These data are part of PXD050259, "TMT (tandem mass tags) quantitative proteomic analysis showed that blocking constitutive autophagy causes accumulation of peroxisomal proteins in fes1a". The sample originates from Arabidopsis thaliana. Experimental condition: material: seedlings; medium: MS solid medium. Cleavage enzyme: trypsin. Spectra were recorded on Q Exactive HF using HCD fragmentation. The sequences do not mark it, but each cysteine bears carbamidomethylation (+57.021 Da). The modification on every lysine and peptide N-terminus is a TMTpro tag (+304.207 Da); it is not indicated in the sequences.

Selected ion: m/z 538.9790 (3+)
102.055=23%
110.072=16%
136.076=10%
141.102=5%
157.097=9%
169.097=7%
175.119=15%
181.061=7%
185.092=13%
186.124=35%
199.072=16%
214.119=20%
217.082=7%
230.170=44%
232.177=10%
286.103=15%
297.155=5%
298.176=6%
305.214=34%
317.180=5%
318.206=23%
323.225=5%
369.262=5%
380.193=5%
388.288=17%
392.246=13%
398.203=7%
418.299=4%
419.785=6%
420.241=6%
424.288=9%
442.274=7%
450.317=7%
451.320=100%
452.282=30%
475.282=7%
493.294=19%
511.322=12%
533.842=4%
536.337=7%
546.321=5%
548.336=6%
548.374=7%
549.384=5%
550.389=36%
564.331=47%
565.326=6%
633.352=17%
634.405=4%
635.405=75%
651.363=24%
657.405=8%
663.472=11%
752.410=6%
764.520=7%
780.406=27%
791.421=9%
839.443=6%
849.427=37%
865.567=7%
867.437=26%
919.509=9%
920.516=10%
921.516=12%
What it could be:
  STASESLPSK (99%)
Formula: C57[13C]14H121N13[15N]4O24
Theoretical neutral mass: 1613.9121 Da
Precursor error: +1.9 ppm
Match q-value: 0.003
Residues the ladder does not order: P8-S9
Peak assignments: 451.320 -> y1, 635.405 -> y3, 318.206 -> y3(2+), 392.246 -> b1, 493.294 -> b2, 564.331 -> b3, 651.363 -> b4, 780.406 -> b5, 867.437 -> b6, 475.282 -> b2-18, 546.321 -> b3-18, 633.352 -> b4-18, 849.427 -> b6-18, 536.337 -> a3, 752.410 -> a5, 839.443 -> a6, 157.097 -> internal PS-28, 185.092 -> internal PS, 199.072 -> internal SE-18, 217.082 -> internal SE, 298.176 -> internal SLP, 102.055 -> imm. E, 305.214 -> tag ion